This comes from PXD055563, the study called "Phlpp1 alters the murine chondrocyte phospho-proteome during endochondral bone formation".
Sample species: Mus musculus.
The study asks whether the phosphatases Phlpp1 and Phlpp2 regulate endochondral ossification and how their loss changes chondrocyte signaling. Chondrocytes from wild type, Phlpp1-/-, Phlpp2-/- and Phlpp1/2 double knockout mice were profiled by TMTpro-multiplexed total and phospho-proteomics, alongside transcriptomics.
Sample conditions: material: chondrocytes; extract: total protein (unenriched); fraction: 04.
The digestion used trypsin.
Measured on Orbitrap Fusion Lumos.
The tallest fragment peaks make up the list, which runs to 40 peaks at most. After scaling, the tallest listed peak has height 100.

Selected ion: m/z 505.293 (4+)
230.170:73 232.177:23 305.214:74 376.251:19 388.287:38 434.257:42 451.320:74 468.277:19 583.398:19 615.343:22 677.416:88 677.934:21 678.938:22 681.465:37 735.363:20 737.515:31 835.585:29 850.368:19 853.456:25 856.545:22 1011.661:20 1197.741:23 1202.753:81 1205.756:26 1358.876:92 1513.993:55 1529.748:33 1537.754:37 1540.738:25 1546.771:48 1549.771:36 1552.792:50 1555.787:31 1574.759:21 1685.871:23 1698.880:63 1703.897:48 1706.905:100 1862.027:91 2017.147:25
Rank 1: (+304.21)-EWDRDK(+304.21)EK(+304.21)
Probability correct: 90%
Next best: n/a
Intensity explained: 13%
Cleavages seen: 3 of 7
Taxon: Mus musculus
Measured neutral mass: 2017.143 Da
Order not fixed by the main ion series: W2-D3, R4-E7
Assignments:
230.170 73 ?
232.177 23 ?
305.214 74 cleaved tag
376.251 19 ?
388.287 38 ?
434.257 42 b1
451.320 74 y1
468.277 19 ?
583.398 19 ?
615.343 22 ?
677.416 88 ?
677.934 21 ?
678.938 22 ?
681.465 37 ?
735.363 20 b3
737.515 31 ?
835.585 29 ?
850.368 19 ?
853.456 25 ?
856.545 22 ?
1011.661 20 ?
1197.741 23 ?
1202.753 81 ?
1205.756 26 ?
1358.876 92 ?
1513.993 55 ?
1529.748 33 ?
1537.754 37 ?
1540.738 25 ?
1546.771 48 ?
1549.771 36 ?
1552.792 50 ?
1555.787 31 ?
1574.759 21 ?
1685.871 23 ?
1698.880 63 ?
1703.897 48 ?
1706.905 100 ?
1862.027 91 ?
2017.147 25 ?